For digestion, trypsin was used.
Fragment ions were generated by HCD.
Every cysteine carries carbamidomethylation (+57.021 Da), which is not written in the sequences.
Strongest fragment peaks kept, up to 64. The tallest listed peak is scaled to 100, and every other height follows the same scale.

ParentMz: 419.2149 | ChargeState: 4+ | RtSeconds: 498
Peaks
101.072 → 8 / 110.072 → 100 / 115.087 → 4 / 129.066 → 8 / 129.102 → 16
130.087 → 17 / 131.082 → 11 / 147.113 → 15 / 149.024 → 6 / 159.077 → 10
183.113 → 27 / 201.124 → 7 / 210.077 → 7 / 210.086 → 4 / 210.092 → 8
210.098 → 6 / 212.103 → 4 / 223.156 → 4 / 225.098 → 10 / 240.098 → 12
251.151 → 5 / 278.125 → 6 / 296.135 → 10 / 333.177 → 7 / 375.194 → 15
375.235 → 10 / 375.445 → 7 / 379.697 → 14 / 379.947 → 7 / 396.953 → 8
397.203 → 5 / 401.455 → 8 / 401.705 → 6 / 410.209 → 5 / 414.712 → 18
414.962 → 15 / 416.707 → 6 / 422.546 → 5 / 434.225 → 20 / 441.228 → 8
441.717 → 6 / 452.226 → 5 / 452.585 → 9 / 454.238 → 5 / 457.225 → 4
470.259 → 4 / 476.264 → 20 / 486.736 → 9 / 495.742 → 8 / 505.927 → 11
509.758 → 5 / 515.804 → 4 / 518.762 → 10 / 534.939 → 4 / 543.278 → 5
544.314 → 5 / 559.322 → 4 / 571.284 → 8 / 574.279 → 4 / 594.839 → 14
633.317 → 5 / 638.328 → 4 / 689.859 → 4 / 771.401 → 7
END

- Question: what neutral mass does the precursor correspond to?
  1672.830 Da, where the mass equals 4 times (m/z − 1.00728).

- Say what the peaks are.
    147.113 y1
  333.177 y3
  434.225 y4
  571.284 y5
  771.401 y7
  518.762 y9(2+)
  633.317 y11(2+)
  422.546 y11(3+)
  689.859 y12(2+)
  505.927 y13(3+)
  379.697 y13(4+)
  534.939 y14(3+)
  401.455 y14(4+)
  159.077 b2
  296.135 b3
  638.328 b6
  452.226 b8(2+)
  495.742 b9(2+)
  129.102 y1-H2O
  130.087 y1-NH3
  441.228 y8-H2O(2+)
  441.717 y8-NH3(2+)
  509.758 y9-H2O(2+)
  574.279 y10-NH3(2+)
  278.125 b3-H2O
  486.736 b9-H2O(2+)
  543.278 b10-H2O(2+)
  131.082 a2
  414.712 p-H2O(4+)
  414.962 p-NH3(4+)
  183.113 internal SI-H2O
  201.124 internal SI
  223.156 internal HL-CO
  225.098 internal SH
  251.151 internal HL
  101.072 imm Q
  110.072 imm H
  379.947 y13(4+)+i
  401.705 y14(4+)+i

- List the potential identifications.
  {"ASHLTQHQSIHTGEK": "firm"}